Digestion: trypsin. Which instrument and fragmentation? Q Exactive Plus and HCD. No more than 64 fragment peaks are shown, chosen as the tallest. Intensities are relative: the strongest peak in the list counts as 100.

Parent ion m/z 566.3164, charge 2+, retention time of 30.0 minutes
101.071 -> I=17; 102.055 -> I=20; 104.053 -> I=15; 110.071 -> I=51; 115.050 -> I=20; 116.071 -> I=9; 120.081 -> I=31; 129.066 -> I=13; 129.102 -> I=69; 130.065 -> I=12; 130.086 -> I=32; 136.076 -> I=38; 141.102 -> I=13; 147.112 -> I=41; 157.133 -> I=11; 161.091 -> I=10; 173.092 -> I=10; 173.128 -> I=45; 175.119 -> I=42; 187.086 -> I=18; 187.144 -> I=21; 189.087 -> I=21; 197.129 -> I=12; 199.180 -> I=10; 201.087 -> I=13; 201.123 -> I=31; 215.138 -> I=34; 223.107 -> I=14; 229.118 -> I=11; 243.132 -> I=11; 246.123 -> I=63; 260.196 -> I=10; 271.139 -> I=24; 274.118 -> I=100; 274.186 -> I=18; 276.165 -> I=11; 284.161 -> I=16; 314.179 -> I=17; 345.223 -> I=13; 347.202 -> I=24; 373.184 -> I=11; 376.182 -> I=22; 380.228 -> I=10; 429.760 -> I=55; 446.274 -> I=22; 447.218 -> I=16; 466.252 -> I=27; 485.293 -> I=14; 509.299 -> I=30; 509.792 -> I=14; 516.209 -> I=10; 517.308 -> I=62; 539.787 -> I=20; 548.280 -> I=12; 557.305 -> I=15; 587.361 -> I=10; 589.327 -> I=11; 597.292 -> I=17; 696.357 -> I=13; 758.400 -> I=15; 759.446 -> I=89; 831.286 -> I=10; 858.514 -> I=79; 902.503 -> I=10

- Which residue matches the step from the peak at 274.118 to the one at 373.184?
  The separation is 99.066, consistent with valine (V) at residue mass 99.068.

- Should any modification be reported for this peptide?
  Yes (a diglycine remnant of ubiquitin on K4).

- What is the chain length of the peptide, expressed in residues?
  Residue count: 9.

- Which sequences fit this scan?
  {"SWVK[GG]AVATR": "99%"}

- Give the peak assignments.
  175.119 is y1, 246.123 is a2, 274.118 is b2, 276.165 is y2, 347.202 is y3, 373.184 is b3, 380.228 is y6 2+, 429.760 is y7 2+, 446.274 is y4, 517.308 is y5, 557.305 is parent-H2O 2+, 759.446 is y6, 858.514 is y7

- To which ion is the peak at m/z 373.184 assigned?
  m/z 373.184 represents b3, namely the first 3 residues (SWV), charge 1+.